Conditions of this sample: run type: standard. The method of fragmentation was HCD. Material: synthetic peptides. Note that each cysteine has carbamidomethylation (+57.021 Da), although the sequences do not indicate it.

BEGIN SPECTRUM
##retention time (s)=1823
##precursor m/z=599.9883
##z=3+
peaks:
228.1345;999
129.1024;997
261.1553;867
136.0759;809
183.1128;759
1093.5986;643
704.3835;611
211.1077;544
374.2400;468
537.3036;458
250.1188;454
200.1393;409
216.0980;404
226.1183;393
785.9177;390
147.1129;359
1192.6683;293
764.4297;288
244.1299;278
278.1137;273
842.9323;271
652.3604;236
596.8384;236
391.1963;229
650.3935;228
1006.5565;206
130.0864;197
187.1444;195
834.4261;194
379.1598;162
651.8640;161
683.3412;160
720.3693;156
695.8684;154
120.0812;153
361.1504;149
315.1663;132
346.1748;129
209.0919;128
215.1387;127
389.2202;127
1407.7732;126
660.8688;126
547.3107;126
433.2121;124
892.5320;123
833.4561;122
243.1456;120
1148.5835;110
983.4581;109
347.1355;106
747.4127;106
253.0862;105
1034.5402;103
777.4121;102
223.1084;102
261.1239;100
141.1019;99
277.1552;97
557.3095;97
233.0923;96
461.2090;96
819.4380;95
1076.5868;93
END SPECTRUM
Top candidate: LNYSQVSNKNLYLNK
How sure: very high
PTMs: none
Calculated monoisotopic mass: 1796.9421 Da
Mass error: +0.5 ppm
Explained intensity: 79%
Stretches of unproven order: none
What each peak is: 129.1024 y1-H2O; 130.0864 y1-NH3; 136.0759 imm(Y); 147.1129 y1; 200.1393 a2; 211.1077 b2-NH3; 216.0980 internal SQ; 228.1345 b2; 243.1456 y2-H2O; 244.1299 y2-NH3; 250.1188 internal NY-CO; 261.1553 y2; 277.1552 internal LY; 278.1137 internal NY; 315.1663 internal SQV; 361.1504 internal YSQ-H2O; 374.2400 y3; 379.1598 internal YSQ; 391.1963 b3; 461.2090 b4-NH3; 537.3036 y4; 547.3107 y9++; 596.8384 y10++; 650.3935 y5; 651.8640 y11-H2O++; 652.3604 y11-NH3++; 660.8688 y11++; 695.8684 y12-NH3++; 704.3835 y12++; 747.4127 y6-NH3; 764.4297 y6; 777.4121 y13-NH3++; 785.9177 y13++; 834.4261 y14-NH3++; 842.9323 y14++; 892.5320 y7; 1006.5565 y8; 1034.5402 b9; 1076.5868 y9-NH3; 1093.5986 y9; 1148.5835 b10; 1192.6683 y10; 1407.7732 y12